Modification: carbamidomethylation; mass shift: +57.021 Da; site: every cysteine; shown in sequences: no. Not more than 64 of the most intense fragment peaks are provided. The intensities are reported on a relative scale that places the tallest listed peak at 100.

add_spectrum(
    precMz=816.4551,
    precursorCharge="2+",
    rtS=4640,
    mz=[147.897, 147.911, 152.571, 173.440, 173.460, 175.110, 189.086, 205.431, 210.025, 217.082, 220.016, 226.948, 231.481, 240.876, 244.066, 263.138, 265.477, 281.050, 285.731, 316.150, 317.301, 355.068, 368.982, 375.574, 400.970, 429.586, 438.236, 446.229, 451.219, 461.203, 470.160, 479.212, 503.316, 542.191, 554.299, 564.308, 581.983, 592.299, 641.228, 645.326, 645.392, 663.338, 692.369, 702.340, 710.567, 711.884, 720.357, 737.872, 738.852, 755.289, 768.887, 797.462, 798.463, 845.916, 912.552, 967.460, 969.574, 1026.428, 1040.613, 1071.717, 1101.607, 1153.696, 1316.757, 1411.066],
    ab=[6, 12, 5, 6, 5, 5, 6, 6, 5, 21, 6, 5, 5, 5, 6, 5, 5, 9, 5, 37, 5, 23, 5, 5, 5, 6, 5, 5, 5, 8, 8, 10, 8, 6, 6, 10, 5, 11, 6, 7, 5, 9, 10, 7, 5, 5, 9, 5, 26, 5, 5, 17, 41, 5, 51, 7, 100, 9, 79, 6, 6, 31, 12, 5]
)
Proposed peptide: SEVYLAGPAVAAATAIK
Probability: 99%
Molecular formula: C74H122N18O23; Calculated mass: 1630.8930 Da; Stretches of unproven order: S1-E2, P8-V10, A13-K17
What each peak is: {"969.574": "y11", "1040.613": "y12", "912.552": "y10", "316.150": "b3", "1153.696": "y13", "217.082": "b2", "1316.757": "y14", "592.299": "b5", "479.212": "b4", "564.308": "a5", "720.357": "b7", "663.338": "b6", "461.203": "b4-H2O", "503.316": "y5", "702.340": "b7-H2O", "645.326": "b6-H2O", "189.086": "a2", "263.138": "internal VY", "451.219": "a4", "645.392": "y7"}

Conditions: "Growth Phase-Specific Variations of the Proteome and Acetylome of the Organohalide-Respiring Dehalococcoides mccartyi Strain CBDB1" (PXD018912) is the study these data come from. Biological source: Dehalococcoides mccartyi CBDB1. Recorded for this sample: strain: CBDB1; material: cells; medium: carbonate-buffered synthetic medium with acetate, hydrogen and 1,2,3-trichlorobenzene. Enzyme: trypsin.